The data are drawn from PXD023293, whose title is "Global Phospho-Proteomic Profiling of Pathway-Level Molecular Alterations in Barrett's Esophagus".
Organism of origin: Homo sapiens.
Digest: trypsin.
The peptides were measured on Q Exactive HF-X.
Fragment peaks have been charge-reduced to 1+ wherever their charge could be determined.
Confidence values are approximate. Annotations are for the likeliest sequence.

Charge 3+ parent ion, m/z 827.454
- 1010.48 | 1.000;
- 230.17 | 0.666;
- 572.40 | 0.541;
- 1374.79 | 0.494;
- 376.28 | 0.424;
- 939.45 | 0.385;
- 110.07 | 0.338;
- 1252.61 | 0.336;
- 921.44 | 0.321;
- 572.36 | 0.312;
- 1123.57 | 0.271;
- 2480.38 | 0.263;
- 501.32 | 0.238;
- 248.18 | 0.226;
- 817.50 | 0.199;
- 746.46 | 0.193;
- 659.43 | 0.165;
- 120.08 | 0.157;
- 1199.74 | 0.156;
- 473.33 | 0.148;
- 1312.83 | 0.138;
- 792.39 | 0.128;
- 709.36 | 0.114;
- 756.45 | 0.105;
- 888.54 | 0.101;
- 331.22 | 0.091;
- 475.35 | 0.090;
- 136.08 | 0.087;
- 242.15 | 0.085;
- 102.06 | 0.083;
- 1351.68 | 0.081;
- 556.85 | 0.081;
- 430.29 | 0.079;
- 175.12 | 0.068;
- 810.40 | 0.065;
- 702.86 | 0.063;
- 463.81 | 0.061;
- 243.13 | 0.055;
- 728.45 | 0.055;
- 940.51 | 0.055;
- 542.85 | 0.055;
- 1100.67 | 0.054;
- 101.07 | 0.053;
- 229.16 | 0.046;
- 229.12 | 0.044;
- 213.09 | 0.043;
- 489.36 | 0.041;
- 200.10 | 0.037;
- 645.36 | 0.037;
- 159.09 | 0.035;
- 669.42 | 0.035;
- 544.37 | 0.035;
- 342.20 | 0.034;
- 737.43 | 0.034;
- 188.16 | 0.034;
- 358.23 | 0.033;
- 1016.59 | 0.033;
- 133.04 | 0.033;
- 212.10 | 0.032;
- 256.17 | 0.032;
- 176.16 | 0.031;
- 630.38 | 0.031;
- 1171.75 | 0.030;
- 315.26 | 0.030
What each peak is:
mz,ion
376.28,y1 +K[+229.1629]
475.35,y2 +V
572.40,y3 +P
659.43,y4 +S
746.46,y5 +S
817.50,y6 +A
888.54,y7 +A
1016.59,y8 +Q
358.23,b1 +[+229.1629]-Q
709.36,b4 +MGY
810.40,b5 +T
939.45,b6 +E
1010.48,b7 +A
1123.57,b8 +I
1252.61,b9 +E
1351.68,b10 +V
728.45,y5-H2O
792.39,b5-H2O
921.44,b6-H2O
200.10,int(QA)
229.12,int(EV)
242.15,int(IQ)
243.13,int(IE)
342.20,int(IEV)
101.07,Q immonium
102.06,E immonium
136.08,Y immonium
230.17,intact tag
ID: [+229.1629]-QMGYTEAIEVIQAASSPVK[+229.1629] - 99%
PTMs: a TMT 6/10/11-plex tag on the N-terminus and a TMT 6/10/11-plex tag on K19 | Share of listed intensity explained: 60% | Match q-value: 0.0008 | From protein: Nuclear factor NF-kappa-B p105 subunit (NFKB1, P19838) | Protein positions: 878-896 | Taxon: Homo sapiens | Residues whose order the peaks leave open: M2-Y4